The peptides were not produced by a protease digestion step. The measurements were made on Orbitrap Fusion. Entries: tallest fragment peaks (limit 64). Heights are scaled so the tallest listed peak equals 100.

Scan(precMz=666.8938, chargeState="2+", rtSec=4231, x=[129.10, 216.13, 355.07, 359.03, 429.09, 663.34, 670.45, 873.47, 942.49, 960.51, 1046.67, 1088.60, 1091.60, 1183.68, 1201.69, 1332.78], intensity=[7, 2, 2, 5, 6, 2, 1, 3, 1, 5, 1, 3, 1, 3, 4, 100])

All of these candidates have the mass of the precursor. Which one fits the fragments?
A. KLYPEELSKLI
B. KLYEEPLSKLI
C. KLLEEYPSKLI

The answer is B. Matches (b and y ions) = 5 for A, 7 for B and 5 for C.

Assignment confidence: confident
Assignments:
b5 663.34
y6 670.45
b7 873.47
b8-H2O 942.49
b8 960.51
b9 1088.60
y9 1091.60
b10-H2O 1183.68
b10 1201.69
precursor 1332.78